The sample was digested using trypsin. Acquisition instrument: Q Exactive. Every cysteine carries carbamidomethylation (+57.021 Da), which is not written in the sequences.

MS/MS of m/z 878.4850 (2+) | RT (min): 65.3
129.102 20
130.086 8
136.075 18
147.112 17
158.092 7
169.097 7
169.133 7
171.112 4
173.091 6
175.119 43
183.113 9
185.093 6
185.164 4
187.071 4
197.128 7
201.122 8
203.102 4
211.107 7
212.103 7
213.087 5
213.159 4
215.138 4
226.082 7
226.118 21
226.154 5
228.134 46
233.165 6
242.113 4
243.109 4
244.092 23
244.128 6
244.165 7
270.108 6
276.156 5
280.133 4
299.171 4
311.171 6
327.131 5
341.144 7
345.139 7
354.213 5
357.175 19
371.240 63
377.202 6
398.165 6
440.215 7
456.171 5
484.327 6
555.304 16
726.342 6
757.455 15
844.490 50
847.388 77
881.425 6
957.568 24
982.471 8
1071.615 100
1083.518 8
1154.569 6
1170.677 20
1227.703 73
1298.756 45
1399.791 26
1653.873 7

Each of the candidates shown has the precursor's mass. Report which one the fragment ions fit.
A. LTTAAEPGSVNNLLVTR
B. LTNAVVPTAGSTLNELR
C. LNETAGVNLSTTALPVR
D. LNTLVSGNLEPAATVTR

Select C (LNETAGVNLSTTALPVR). b and y ions matched in the spectrum: 2 for A, 2 for B, 13 for C and 2 for D.

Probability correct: 0.99
Fragment matches: y1-NH3 158.092, internal-PV-CO 169.133, internal-TA 173.091, y1 175.119, internal-LS-H2O 183.113, internal-TT-H2O 185.093, internal-PV 197.128, internal-LS 201.122, internal-TT 203.102, b2-NH3 211.107, internal-NE-H2O 226.082, b2 228.134, internal-NE 244.092, internal-NET-H2O 327.131, internal-NET 345.139, y3-NH3 354.213, b3 357.175, y3 371.240, b4-H2O 440.215, y4 484.327, y7 757.455, y8 844.490, y9 957.568, b10-NH3 982.471, y10 1071.615, b11-NH3 1083.518, y11 1170.677, y12 1227.703, y13 1298.756, y14 1399.791